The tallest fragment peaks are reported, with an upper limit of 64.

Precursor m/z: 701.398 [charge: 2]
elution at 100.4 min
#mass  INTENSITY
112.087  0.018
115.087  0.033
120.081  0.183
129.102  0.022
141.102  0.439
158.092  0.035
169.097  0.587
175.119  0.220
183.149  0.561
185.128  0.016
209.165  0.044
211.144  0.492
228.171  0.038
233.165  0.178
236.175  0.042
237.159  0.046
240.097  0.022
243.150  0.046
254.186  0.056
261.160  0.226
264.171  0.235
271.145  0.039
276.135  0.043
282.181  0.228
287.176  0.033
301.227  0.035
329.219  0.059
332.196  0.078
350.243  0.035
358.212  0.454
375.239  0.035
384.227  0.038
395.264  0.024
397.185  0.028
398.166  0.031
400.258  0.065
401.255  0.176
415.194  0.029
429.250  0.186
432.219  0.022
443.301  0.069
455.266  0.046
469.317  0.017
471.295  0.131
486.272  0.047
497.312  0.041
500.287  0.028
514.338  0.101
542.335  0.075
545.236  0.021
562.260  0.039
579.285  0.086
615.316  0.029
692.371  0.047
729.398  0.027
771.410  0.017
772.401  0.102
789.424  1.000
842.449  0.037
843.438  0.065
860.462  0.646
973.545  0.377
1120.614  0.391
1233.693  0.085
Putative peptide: APIFLAPLFQER, secure, 99%
Explained intensity: 89% | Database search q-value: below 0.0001 | Protein's organism: Priestia megaterium | Residues whose order the peaks leave open: A1-P2, Q10-E11
Fragment assignments: imm R-17 (112.087), imm F (120.081), a2 (141.102), y1-17 (158.092), b2 (169.097), y1 (175.119), int(PI-28) (183.149), int(LA) (185.128), int(PI) (211.144), int(IF-28) (233.165), a3 (254.186), int(IF) (261.160), b3-18 (264.171), int(FQ) (276.135), b3 (282.181), int(FLA) (332.196), int(PIF) (358.212), int(LAPL) (395.264), a4 (401.255), y3-17 (415.194), b4 (429.250), y3 (432.219), int(PIFL) (471.295), int(PLFQ) (486.272), a5 (514.338), b5 (542.335), y4-17 (562.260), y4 (579.285), int(PLFQE) (615.316), y5 (692.371), y6-18 (771.410), y6-17 (772.401), y6 (789.424), y7-18 (842.449), y7-17 (843.438), y7 (860.462), y8 (973.545), y9 (1120.614), y10 (1233.693)

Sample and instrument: The sample was obtained from Priestia megaterium NBRC 15308 = ATCC 14581. The sample: strain: NBRC 15308 (ATCC 14581). Protein digestion was performed with trypsin. Instrument used: Q Exactive.